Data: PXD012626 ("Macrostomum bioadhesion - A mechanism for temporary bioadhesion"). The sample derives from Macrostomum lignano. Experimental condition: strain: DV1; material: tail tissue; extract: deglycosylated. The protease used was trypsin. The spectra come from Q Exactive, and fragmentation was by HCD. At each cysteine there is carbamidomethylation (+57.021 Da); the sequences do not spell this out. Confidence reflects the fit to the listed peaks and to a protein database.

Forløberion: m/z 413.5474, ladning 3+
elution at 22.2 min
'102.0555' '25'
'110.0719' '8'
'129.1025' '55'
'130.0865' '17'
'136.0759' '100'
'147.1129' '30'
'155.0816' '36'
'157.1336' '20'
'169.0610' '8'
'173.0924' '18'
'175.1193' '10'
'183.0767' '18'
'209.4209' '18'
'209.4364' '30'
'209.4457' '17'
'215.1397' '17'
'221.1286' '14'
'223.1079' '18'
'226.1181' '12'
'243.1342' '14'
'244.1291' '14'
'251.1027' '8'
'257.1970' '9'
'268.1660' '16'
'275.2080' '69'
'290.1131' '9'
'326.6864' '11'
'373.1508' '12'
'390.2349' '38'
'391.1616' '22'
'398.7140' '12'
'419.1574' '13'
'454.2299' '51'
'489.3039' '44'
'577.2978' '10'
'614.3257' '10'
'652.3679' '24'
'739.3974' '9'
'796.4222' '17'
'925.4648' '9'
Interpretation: EAIEGSYVDKK
Match probability: 99%
Other candidates: none close
Molecular formula: C54H87N13O20; Precursor neutral mass: 1237.620 Da
Annotation: 147.1129 is y1 | 275.2080 is y2 | 390.2349 is y3 | 489.3039 is y4 | 652.3679 is y5 | 326.6864 is y5^2+ | 739.3974 is y6 | 796.4222 is y7 | 398.7140 is y7^2+ | 925.4648 is y8 | 129.1025 is y1-18 | 130.0865 is y1-17 | 257.1970 is y2-18 | 454.2299 is y8-18^2+ | 183.0767 is b2-18 | 102.0555 is a1 | 173.0924 is a2 | 215.1397 is int. IE-28 | 223.1079 is int. SY-28 | 243.1342 is int. IE | 244.1291 is int. DK | 251.1027 is int. SY | 136.0759 is immonium Y